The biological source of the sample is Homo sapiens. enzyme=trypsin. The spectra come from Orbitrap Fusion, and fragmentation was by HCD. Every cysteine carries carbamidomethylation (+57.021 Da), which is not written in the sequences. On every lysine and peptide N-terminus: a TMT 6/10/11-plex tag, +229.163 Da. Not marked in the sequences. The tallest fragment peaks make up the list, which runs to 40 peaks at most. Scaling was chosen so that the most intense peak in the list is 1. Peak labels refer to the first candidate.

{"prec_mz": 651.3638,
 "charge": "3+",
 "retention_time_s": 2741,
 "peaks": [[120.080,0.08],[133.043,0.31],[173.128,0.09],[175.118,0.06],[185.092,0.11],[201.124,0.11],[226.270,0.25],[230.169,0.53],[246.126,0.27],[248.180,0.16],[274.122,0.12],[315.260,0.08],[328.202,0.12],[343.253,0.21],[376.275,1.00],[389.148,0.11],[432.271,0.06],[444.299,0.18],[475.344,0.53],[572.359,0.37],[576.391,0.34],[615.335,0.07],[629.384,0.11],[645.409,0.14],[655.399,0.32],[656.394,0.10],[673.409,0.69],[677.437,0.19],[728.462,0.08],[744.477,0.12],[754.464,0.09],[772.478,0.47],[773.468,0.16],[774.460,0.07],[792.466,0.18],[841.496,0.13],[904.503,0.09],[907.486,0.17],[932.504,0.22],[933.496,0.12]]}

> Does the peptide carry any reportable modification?
No, none.

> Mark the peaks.
376.28 = y1 +K; 475.34 = y2 +V; 576.39 = y3 +T; 677.44 = y4 +T; 792.47 = y5 +D; 907.49 = y6 +D; 343.25 = b1 +L; 444.30 = b2 +T; 572.36 = b3 +Q; 673.41 = b4 +T; 772.48 = b5 +V; 932.50 = b6 +C; 774.46 = y5-H2O; 655.40 = b4-H2O; 754.46 = b5-H2O; 315.26 = a1; 645.41 = a4; 744.48 = a5; 173.13 = int. TV-CO; 201.12 = int. TV; 246.13 = int. CL-CO; 274.12 = int. CL; 389.15 = int. CLD; 133.04 = C(cam) immonium; 230.17 = intact tag

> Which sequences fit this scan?
LTQTVCLDDTTVK
ID confidence: 99%

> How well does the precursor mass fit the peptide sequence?
Calculated m/z 651.3640 implies an error of -0.3 ppm.

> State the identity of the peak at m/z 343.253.
m/z 343.253 is b1: the first residue (L), charge 1+.

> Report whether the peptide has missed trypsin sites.
No site was missed.